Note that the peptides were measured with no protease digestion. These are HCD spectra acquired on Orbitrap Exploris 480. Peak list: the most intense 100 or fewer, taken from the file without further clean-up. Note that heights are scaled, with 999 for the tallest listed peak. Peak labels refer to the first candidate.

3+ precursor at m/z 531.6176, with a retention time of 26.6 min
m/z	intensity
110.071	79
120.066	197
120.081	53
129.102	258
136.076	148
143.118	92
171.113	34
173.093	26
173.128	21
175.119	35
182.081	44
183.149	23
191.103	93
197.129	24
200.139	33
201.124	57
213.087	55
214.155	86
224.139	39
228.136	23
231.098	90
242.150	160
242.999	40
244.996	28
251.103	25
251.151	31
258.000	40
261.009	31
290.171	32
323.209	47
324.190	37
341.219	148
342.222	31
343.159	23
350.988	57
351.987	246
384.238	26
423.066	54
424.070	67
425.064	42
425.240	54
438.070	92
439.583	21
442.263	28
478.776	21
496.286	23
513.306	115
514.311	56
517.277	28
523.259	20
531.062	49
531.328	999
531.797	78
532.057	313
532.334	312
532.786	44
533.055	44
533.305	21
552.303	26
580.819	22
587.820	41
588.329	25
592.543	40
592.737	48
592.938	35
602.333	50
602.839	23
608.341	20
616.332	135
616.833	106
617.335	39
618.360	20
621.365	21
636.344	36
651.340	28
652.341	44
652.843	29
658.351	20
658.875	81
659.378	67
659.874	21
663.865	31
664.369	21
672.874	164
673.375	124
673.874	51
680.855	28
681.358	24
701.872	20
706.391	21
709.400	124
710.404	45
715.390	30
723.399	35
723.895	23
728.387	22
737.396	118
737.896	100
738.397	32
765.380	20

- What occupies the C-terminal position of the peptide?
  The residue is threonine (T).

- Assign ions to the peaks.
  * 120.066 = y1 +T
* 171.113 = b2 +AV
* 228.136 = b3 +G
* 384.238 = b4 +R
* 709.400 = b7 +PLD
* 552.303 = b10^2 +KHE
* 580.819 = b11^2 +G
* 616.332 = b12^2 +A
* 672.874 = b13^2 +L
* 737.396 = b14^2 +E
* 231.098 = y2-H2O
* 478.776 = b9-H2O^2
* 663.865 = b13-H2O^2
* 728.387 = b14-H2O^2
* 143.118 = a2
* 200.139 = a3
* 242.150 = internal-GAL
* 110.071 = imm(H)
* 616.833 = b12^2+i
* 617.335 = b12^2+2i
* 664.369 = b13-H2O^2+i
* 673.375 = b13^2+i
* 673.874 = b13^2+2i
* 710.404 = b7+i
* 737.896 = b14^2+i
* 738.397 = b14^2+2i

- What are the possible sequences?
  AVGRPLDKHEGALET
ID confidence: very strong

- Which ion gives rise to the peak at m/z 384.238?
  It is b4 at m/z 384.238: the first 4 residues (AVGR), charge 1+.